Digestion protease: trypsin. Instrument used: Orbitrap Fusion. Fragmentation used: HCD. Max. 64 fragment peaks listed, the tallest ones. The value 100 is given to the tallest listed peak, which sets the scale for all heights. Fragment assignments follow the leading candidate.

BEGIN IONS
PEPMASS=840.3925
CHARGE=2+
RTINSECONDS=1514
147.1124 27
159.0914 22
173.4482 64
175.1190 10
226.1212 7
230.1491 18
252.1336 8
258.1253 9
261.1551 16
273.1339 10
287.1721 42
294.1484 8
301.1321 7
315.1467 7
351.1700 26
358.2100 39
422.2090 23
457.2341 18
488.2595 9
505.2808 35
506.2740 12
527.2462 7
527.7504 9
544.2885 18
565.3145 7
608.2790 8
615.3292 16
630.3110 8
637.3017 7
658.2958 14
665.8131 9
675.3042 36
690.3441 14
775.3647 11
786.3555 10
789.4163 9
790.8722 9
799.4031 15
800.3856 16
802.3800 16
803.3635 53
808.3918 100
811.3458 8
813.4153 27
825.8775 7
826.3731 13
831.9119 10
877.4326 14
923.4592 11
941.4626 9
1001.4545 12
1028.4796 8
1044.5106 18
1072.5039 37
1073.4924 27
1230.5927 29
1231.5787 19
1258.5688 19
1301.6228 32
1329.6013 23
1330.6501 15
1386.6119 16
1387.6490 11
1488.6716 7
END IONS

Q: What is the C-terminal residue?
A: That is lysine (K).

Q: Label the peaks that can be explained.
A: 147.11 [y1], 294.15 [y2], 351.17 [y3], 422.21 [y4], 608.28 [y5], 877.43 [y8], 301.13 [b2], 457.23 [b3], 675.30 [b4], 803.36 [b5], 1001.45 [b7], 1072.50 [b8], 1258.57 [b9], 1329.60 [b10], 1386.61 [b11], 230.15 [y2-CH4SO], 287.17 [y3-CH4SO], 358.21 [y4-CH4SO], 544.29 [y5-CH4SO], 615.33 [y6-CH4SO], 527.75 [b8-H2O++], 273.13 [a2], 775.36 [a5], 1301.62 [a10], 808.39 [prec-CH4SO++], 315.15 [internal WAG], 159.09 [imm. W]

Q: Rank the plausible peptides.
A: NWRW[Dioxidation]QPTAWAGM[Oxidation]K
Probability: 90%